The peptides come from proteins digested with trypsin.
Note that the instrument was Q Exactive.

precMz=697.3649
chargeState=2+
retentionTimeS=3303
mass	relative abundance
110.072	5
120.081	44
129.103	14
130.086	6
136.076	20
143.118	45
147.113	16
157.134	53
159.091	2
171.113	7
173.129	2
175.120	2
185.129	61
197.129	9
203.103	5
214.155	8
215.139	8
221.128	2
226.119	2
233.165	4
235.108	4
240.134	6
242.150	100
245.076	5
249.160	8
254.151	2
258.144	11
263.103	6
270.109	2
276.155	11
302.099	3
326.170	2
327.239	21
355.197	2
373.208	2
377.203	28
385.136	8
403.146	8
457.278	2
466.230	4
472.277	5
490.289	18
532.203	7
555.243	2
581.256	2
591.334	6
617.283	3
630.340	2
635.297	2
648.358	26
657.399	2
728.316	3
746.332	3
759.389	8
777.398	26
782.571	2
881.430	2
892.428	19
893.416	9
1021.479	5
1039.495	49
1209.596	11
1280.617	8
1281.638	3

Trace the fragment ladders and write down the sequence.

A precursor at m/z 697.3649 with charge 2+ means a neutral mass of 1392.715 Da.

Take water plus a proton (19.018) as the start and read the y series from the C-terminus:
y1 147.113: +128.095 = K
y2 276.155: +129.042 = E
y3 377.203: +101.048 = T
y4 490.289: +113.086 = L/I
y5 591.334: +101.045 = T
y6 648.358: +57.024 = G
y7 777.398: +129.040 = E
y8 892.428: +115.030 = D
y9 1039.495: +147.067 = F
y11 1209.596: +170.101 = maybe A + V, or G + L/I; order not shown
Taking the last y ion from MH+ leaves 184.13 = maybe A + L/I; order not shown

b ladder from the N-terminus, baseline proton = 1.007:
b2 185.129: +184.122 = maybe A + L/I; order not shown
b3 242.150: +57.021 = G

Joining the ladders at b 242.150 and y 1039.495: 113.08 = L/I

Together the steps give (184.122 Da)GLFDEGTLTEK, with each open stretch written as its mass. I and L are not distinguished.

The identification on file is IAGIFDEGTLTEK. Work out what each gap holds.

The gap of 184.122 is IA, calculated 184.121.
Whole peptide: calculated 1392.714 Da, measured 1392.715.

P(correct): 99%
Fragment ions: 147.113 [y(1) +K], 276.155 [y(2) +E], 377.203 [y(3) +T], 490.289 [y(4) +L], 591.334 [y(5) +T], 648.358 [y(6) +G], 777.398 [y(7) +E], 892.428 [y(8) +D], 1039.495 [y(9) +F], 1209.596 [y(11) +GI], 185.129 [b(2) +IA], 242.150 [b(3) +G], 129.103 [y(1)-H2O], 130.086 [y(1)-NH3], 258.144 [y(2)-H2O], 472.277 [y(4)-H2O], 630.340 [y(6)-H2O], 759.389 [y(7)-H2O], 1021.479 [y(9)-H2O], 157.134 [a(2)], 214.155 [a(3)], 143.118 [internal GI-CO], 171.113 [internal GI], 197.129 [internal TL-H2O], 215.139 [internal TL], 235.108 [internal FD-CO], 245.076 [internal DE], 263.103 [internal FD], 302.099 [internal DEG], 373.208 [internal GTLT], 403.146 [internal DEGT], 120.081 [imm. F]